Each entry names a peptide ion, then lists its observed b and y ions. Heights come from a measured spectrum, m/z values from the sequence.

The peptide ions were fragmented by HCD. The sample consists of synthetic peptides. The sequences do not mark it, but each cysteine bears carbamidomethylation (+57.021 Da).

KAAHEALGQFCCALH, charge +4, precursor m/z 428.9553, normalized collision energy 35
156.077: 100 [y1],
250.618: 2 [y4++],
269.161: 22 [y2],
271.176: 2 [b3],
304.661: 23 [b6++],
330.633: 4 [y5++],
340.198: 16 [y3],
361.203: 19 [b7++],
389.714: 25 [b8++],
404.167: 1 [y6++],
408.235: 8 [b4],
453.743: 23 [b9++],
482.220: 3 [b13+++],
500.229: 31 [y4],
527.277: 3 [b10++],
537.278: 5 [b5],
608.315: 17 [b6],
660.259: 12 [y5],
721.399: 9 [b7],
778.421: 10 [b8],
807.328: 1 [y6],
906.479: 7 [b9]

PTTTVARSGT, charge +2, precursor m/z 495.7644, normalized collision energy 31
120.066: 1 [y1],
199.108: 31 [b2],
300.155: 3 [b3],
364.208: 2 [b7++],
401.203: 4 [b4],
420.220: 6 [y4],
491.257: 32 [y5],
500.271: 2 [b5],
590.326: 27 [y6],
691.373: 45 [y7],
792.421: 100 [y8],
893.469: 64 [y9]

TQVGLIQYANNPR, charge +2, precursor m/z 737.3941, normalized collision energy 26
230.114: 92 [b2],
272.172: 25 [y2],
329.182: 26 [b3],
386.203: 20 [b4],
488.254: 4 [y8++],
499.287: 28 [b5],
500.258: 12 [y4],
571.295: 28 [y5],
612.372: 18 [b6],
622.841: 21 [y11++],
686.870: 2 [y12++],
734.358: 47 [y6],
740.430: 6 [b7],
862.417: 100 [y7],
903.493: 4 [b8],
974.531: 2 [b9],
975.501: 76 [y8],
1088.585: 20 [y9],
1145.606: 89 [y10],
1202.616: 4 [b11],
1244.675: 59 [y11]

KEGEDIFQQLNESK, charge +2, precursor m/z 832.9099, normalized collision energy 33
147.113: 29 [y1],
234.145: 100 [y2],
258.145: 20 [b2],
315.166: 6 [b3],
363.187: 27 [y3],
410.198: 1 [b7++],
444.209: 17 [b4],
474.227: 7 [b8++],
477.230: 74 [y4],
538.256: 9 [b9++],
559.236: 54 [b5],
590.314: 54 [y5],
594.798: 3 [b10++],
672.320: 56 [b6],
716.341: 11 [b12++],
718.373: 41 [y6],
819.388: 39 [b7],
846.432: 30 [y7],
947.447: 30 [b8],
993.500: 74 [y8],
1075.505: 30 [b9],
1106.584: 29 [y9],
1188.589: 21 [b10],
1221.611: 26 [y10],
1302.632: 13 [b11],
1350.654: 4 [y11],
1407.675: 49 [y12],
1431.675: 14 [b12],
1518.707: 13 [b13],
1536.718: 27 [y13]

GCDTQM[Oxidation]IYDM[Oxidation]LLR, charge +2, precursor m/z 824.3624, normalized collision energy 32
175.119: 36 [y1],
218.059: 42 [b2],
288.203: 23 [y2],
333.086: 26 [b3],
401.287: 18 [y3],
434.134: 23 [b4],
543.770: 1 [y8++],
548.323: 26 [y4],
562.193: 8 [b5],
607.799: 1 [y9++],
658.323: 1 [y10++],
663.349: 41 [y5],
709.228: 9 [b6],
822.312: 4 [b7],
826.413: 100 [y6],
939.497: 58 [y7],
985.375: 1 [b8],
1086.532: 48 [y8],
1214.591: 14 [y9],
1315.638: 8 [y10],
1430.665: 6 [y11]

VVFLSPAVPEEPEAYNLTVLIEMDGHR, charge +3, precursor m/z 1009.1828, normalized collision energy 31
175.119: 28 [y1],
199.144: 67 [b2],
346.213: 82 [b3],
369.199: 69 [y3],
459.297: 14 [b4],
484.226: 10 [y4],
546.329: 24 [b5],
615.267: 15 [y5],
714.419: 14 [b7],
744.309: 37 [y6],
813.487: 17 [b8],
857.393: 40 [y7],
929.462: 49 [y16++],
970.477: 73 [y8],
1069.546: 26 [y9],
1107.031: 100 [y19++],
1156.565: 22 [y20++],
1170.594: 65 [y10],
1240.610: 27 [y22++],
1283.678: 24 [y11],
1397.721: 36 [y12],
1560.784: 26 [y13],
1631.821: 18 [y14],
1857.916: 40 [y16]

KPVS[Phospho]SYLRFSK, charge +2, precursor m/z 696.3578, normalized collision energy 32
147.113: 40 [y1],
226.155: 59 [b2],
234.145: 18 [y2],
325.223: 45 [b3],
381.213: 23 [y3],
506.255: 11 [b8++],
537.314: 20 [y4],
579.789: 7 [b9++],
623.305: 28 [b10++],
632.310: 100 [y10++],
650.398: 27 [y5],
813.462: 21 [y6],
855.401: 10 [b7],
900.494: 35 [y7],
1067.492: 39 [y8],
1263.613: 17 [y10]

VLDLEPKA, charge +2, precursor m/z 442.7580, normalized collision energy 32
213.160: 12 [b2],
218.150: 10 [y2],
315.203: 100 [y3],
328.187: 7 [b3],
444.245: 4 [y4],
557.329: 10 [y5],
672.356: 44 [y6],
785.440: 20 [y7]

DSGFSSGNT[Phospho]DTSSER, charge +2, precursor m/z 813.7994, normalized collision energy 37
175.119: 51 [y1],
203.066: 15 [b2],
260.088: 28 [b3],
304.162: 9 [y2],
391.194: 18 [y3],
478.226: 31 [y4],
579.273: 100 [y5],
694.300: 47 [y6],
1046.379: 24 [y9],
1133.411: 15 [y10],
1220.443: 22 [y11]

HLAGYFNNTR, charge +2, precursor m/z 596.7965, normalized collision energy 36
175.119: 10 [y1],
251.150: 68 [b2],
276.167: 3 [y2],
322.187: 3 [b3],
379.209: 1 [b4],
390.210: 2 [y3],
504.252: 3 [y4],
542.272: 1 [b5],
651.321: 7 [y5],
814.384: 4 [y6],
871.406: 25 [y7],
942.443: 100 [y8],
1055.527: 35 [y9]

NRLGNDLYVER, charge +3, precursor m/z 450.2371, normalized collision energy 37
175.119: 36 [y1],
271.151: 11 [b2],
304.162: 15 [y2],
335.667: 2 [b6++],
384.235: 4 [b3],
403.230: 40 [y3],
441.257: 6 [b4],
555.300: 14 [b5],
566.293: 68 [y4],
670.327: 100 [b6],
679.377: 4 [y5],
783.411: 6 [b7],
794.404: 1 [y6]